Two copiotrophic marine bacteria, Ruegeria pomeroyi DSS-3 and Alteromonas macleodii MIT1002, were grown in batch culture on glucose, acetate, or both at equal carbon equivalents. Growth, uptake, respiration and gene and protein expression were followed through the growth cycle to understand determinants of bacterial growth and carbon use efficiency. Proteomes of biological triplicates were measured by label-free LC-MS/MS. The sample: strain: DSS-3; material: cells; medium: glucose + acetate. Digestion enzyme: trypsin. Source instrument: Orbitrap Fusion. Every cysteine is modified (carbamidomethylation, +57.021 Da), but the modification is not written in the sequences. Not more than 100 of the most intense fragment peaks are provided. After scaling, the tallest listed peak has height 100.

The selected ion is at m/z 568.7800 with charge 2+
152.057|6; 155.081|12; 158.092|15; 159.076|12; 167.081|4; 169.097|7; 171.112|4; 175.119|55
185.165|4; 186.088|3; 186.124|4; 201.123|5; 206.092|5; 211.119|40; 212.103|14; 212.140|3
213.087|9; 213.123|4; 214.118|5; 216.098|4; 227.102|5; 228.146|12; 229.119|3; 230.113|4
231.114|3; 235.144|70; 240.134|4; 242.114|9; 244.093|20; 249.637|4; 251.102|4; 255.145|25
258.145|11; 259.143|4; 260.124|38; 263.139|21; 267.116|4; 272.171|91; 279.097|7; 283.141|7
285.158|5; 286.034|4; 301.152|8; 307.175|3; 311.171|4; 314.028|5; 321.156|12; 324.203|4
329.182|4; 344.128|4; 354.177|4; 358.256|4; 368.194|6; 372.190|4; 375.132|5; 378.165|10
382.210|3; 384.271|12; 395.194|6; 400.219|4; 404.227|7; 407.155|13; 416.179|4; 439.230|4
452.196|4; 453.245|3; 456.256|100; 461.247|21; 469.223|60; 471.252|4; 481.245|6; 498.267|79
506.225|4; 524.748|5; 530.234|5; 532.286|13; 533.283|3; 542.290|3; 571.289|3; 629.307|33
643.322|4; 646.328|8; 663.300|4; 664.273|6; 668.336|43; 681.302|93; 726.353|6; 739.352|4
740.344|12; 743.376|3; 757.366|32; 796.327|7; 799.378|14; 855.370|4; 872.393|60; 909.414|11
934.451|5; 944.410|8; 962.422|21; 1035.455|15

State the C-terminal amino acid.
R, arginine.

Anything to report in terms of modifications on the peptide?
No, none to report.

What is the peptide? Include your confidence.
ARLDPDMYR (prob. 0.99)

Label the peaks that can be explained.
158.09 y1-NH3
175.12 y1
211.12 b2-NH3
228.15 b2
321.16 y2-NH3
324.20 b3-NH3
344.13 internal PDM
439.23 b4-NH3
452.20 y3-NH3
456.26 b4
469.22 y3
524.75 y8-NH3^2+
664.27 y5-NH3
668.34 b6
681.30 y5
796.33 y6
799.38 b7
909.41 y7
Probably co-isolated: SAVAAAAASQTANEQAPGS (3+), giving b2 159.08, b3 258.15, y3 260.12, b4 329.18, b5 400.22, b6 471.25, b7 542.29